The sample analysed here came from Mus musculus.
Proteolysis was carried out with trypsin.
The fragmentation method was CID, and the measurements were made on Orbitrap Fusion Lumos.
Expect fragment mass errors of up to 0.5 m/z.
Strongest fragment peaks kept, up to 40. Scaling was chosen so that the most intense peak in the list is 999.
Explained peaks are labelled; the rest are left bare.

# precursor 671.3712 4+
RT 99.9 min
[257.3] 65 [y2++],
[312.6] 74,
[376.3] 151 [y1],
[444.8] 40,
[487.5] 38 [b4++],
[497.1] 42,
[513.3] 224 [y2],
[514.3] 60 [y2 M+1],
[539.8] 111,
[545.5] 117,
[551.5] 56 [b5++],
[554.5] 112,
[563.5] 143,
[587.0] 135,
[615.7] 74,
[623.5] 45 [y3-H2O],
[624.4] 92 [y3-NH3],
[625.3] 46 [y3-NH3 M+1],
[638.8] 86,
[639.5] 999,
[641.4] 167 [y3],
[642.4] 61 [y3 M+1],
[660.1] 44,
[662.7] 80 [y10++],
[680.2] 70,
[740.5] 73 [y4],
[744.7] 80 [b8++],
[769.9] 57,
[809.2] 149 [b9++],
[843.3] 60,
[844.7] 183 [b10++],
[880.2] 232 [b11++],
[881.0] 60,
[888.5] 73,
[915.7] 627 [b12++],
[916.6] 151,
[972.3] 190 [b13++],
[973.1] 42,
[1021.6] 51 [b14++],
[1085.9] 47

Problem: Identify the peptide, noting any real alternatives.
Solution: [TMT6plex]-K[TMT6plex]EEQQQEEEAAALVQHK[TMT6plex] - 99%

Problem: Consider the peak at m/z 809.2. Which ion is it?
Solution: At m/z 809.2 the ion is b9++, which denotes the first 9 residues (KEEQQQEEE), charge 2+.

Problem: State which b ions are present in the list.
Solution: b4, b5, b8, b9, b10, b11, b12, b13 and b14.

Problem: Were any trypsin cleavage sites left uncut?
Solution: missed=1; after K1.